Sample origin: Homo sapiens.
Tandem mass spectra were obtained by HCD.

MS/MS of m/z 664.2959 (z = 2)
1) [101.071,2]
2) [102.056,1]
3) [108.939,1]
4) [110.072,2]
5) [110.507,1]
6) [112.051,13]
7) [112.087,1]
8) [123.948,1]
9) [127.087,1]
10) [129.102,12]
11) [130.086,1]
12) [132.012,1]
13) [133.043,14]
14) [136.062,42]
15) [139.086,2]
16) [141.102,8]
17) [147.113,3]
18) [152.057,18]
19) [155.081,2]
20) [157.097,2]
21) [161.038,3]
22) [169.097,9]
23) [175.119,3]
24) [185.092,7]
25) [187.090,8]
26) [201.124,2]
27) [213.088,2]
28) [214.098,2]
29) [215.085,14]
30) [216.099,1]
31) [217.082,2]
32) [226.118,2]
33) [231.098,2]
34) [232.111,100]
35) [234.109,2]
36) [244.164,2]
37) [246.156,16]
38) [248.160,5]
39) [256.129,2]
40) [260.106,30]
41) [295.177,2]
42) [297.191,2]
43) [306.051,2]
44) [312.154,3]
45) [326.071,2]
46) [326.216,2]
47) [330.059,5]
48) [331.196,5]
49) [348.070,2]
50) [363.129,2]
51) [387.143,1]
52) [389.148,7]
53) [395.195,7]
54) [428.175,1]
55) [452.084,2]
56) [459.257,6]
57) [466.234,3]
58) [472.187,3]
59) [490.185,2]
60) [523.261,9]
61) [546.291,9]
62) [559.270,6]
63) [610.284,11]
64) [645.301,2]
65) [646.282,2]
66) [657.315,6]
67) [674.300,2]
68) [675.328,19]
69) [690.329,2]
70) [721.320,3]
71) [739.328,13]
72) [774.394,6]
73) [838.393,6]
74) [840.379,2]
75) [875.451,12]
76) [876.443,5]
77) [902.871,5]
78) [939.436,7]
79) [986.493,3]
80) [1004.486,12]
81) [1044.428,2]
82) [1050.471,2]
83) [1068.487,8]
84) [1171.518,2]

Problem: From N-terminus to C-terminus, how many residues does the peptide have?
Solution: 12 residues long.

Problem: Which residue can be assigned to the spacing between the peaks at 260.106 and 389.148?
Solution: The difference is 129.042, which corresponds to glutamate (E), residue mass 129.043.

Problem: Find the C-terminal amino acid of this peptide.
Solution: Lysine, symbol K.

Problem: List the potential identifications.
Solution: C[Carbamidomethyl]VETVESGAM[Oxidation]TK
Reliability: confident, 99%

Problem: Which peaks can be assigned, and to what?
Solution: 147.113 (y1 +K), 248.160 (y2 +T), 395.195 (y3 +M[Oxidation]), 466.234 (y4 +A), 523.261 (y5 +G), 610.284 (y6 +S), 739.328 (y7 +E), 838.393 (y8 +V), 939.436 (y9 +T), 1068.487 (y10 +E), 260.106 (b2 +C[Carbamidomethyl]V), 389.148 (b3 +E), 129.102 (y1-H2O), 130.086 (y1-NH3), 331.196 (y3-CH4SO), 459.257 (y5-CH4SO), 546.291 (y6-CH4SO), 675.328 (y7-CH4SO), 721.320 (y7-H2O), 774.394 (y8-CH4SO), 875.451 (y9-CH4SO), 1004.486 (y10-CH4SO), 1050.471 (y10-H2O), 472.187 (b4-H2O), 133.043 (a1), 232.111 (a2), 201.124 (int TV), 213.088 (int ET-H2O), 216.099 (int SGA), 217.082 (int ES), 231.098 (int ET), 102.056 (immonium E)

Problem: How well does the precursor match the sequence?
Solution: Calculation gives m/z 664.2971, hence an error of -1.7 ppm.